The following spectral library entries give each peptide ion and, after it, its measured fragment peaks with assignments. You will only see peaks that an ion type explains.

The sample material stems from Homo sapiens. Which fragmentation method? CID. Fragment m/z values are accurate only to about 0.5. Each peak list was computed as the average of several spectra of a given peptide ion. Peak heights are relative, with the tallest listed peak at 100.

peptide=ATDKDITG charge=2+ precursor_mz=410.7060
* 173.20 6 = b2
* 177.10 6 = y2
* 373.20 27 = b7++
* 375.30 15 = y7++
* 399.30 4 = b4-NH3
* 401.70 100 = prec-H2O++
* 531.30 3 = b5
* 533.40 4 = y5
* 644.40 23 = b6
* 645.30 3 = b6 iso1
* 648.30 37 = y6
* 649.40 7 = y6 iso1
* 745.40 3 = b7
Assignment confidence: very high

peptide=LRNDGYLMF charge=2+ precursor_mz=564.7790
* 166.10 6 = y1
* 297.10 22 = y2
* 410.30 5 = y3
* 482.30 55 = b8++ or b4-NH3
* 499.40 9 = b4
* 630.40 7 = y5
* 631.50 4 = y5 iso1
* 719.50 38 = b6
* 720.60 11 = b6 iso1
* 814.50 3 = b7-H2O
* 815.40 5 = b7-NH3
* 832.40 100 = b7
* 833.50 34 = b7 iso1
* 963.50 88 = b8
* 964.60 27 = b8 iso1
Assignment confidence: very high

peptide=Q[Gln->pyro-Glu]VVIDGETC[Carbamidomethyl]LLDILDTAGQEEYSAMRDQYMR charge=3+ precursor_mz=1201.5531
* 538.10 12 = b5
* 597.20 23 = y4
* 882.70 61 = y14++
* 968.60 63 = y16++
* 1073.60 20 = y18-H2O++
* 1082.60 76 = y18++
* 1139.40 31 = y19++ or y9-H2O
* 1253.00 34 = y21++
* 1440.40 100 = y24++
* 1533.30 64 = y26++
* 1534.70 40 = b14-H2O
* 1581.80 12 = y27-H2O++
* 1591.00 54 = y27++
* 1768.70 15 = b16
Assignment confidence: very high

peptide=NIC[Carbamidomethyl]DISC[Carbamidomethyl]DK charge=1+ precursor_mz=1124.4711
* 509.30 100 = y4
* 622.30 92 = y5
* 897.40 87 = y7
Assignment confidence: very high

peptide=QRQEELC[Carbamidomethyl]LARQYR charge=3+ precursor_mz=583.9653
* 466.40 12 = y3
* 467.40 4 = y3 iso1
* 540.60 71 = y8++
* 578.20 100 = prec-H2O+++
* 605.00 24 = y9++
* 653.30 8 = b5-H2O
* 669.50 13 = y10++
* 671.40 13 = b5
* 733.60 22 = y11++
* 788.40 21 = b12++
Assignment confidence: very high